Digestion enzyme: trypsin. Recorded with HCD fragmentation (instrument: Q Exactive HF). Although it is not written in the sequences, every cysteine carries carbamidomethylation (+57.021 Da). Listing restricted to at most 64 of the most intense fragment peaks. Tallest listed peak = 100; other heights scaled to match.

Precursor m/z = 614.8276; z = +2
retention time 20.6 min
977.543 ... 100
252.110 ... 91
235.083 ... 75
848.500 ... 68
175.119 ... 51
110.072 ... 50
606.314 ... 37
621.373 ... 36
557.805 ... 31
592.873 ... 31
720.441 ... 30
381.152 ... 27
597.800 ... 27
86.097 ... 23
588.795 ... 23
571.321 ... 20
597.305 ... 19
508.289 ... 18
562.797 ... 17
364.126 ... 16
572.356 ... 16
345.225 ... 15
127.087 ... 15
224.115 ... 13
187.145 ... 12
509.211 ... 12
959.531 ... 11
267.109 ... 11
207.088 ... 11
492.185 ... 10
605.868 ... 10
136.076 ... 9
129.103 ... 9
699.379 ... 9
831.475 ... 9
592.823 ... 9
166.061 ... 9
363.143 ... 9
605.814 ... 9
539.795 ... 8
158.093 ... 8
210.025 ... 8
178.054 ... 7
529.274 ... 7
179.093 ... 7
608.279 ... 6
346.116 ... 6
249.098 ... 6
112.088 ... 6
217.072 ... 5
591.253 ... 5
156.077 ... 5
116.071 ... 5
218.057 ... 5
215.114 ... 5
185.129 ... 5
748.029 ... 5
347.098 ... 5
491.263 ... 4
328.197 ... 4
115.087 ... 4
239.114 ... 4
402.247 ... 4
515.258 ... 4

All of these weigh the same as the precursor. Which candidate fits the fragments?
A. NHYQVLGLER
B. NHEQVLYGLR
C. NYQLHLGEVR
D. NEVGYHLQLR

It is B, NHEQVLYGLR. Ion types: b and y; matched: 4 for A, 12 for B, 2 for C and 2 for D.

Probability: 99%
Peak assignments:
86.10	immonium L/I
110.07	immonium H
112.09	immonium R-17
136.08	immonium Y
158.09	y(1)-17
175.12	y(1)
224.12	a(2)
235.08	b(2)-17
239.11	internal-HE-28
249.10	internal-HE-18
252.11	b(2)
267.11	internal-HE
328.20	y(3)-17
345.23	y(3)
363.14	b(3)-18
364.13	b(3)-17
381.15	b(3)
491.26	y(4)-17
492.19	b(4)-17
508.29	y(4)
509.21	b(4)
557.81	y(9)^2
591.25	b(5)-17
606.31	prec-17^2
608.28	b(5)
621.37	y(5)
720.44	y(6)
831.48	y(7)-17
848.50	y(7)
959.53	y(8)-18
977.54	y(8)